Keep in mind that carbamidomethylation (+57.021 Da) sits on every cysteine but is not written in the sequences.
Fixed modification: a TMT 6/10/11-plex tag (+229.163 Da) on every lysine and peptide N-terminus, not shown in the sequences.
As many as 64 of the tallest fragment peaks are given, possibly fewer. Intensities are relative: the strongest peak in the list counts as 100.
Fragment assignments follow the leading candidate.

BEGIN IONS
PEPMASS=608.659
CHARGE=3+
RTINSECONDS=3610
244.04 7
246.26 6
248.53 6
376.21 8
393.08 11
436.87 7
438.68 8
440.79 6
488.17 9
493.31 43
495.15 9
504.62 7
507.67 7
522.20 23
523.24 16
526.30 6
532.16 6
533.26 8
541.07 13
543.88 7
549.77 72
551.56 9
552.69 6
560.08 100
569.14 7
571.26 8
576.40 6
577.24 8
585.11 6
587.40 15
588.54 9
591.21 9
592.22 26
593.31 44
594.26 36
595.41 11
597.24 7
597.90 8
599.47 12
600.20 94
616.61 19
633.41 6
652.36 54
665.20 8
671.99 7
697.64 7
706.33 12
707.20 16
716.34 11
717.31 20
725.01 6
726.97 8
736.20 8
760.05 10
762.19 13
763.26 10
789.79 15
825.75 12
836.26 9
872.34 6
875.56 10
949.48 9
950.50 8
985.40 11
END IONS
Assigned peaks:
| m/z | ion |
|---|---|
| 246.26 | y2 +AR |
| 393.08 | y3 +F |
| 522.20 | y4 +E |
| 593.31 | y5 +A |
| 706.33 | y6 +L |
| 949.48 | y8 +NE |
| 633.41 | b3 +QFQ |
| 762.19 | b4 +E |
| 875.56 | b5 +L |
| 495.15 | b6++ +N |
| 560.08 | b7++ +E |
| 616.61 | b8++ +L |
| 716.34 | b10++ +AE |
| 789.79 | b11++ +F |
| 825.75 | b12++ +A |
| 376.21 | y3-NH3 |
| 587.40 | y10-H2O++ |
| 488.17 | b2-NH3 |
Rank 1: QFQELNELAEFAR
Conf.: high
Close rivals: -
Bonds covered: 10 of 12; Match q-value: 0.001; Protein: Calcium release-activated calcium channel protein 1 (ORAI1, Q96D31); Residues: 269-281; Precursor neutral mass: 1822.955 Da

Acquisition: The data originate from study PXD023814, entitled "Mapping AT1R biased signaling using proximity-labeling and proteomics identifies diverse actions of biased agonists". The sample analysed here came from Homo sapiens. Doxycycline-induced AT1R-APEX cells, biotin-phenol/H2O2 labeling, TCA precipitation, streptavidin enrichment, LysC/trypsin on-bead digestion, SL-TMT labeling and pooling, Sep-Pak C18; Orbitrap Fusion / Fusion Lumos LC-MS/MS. Conditions of this sample: material: cells (streptavidin-enriched proximity-labeled proteins); genotype: doxycycline-inducible AT1R-APEX overexpression; extract: biotin-streptavidin enrichment; method: TMT multiplexed labeling, Orbitrap. Proteins were cut into peptides with trypsin. Fragmented by CID. Low-resolution MS/MS; allow 0.5 m/z on fragment masses.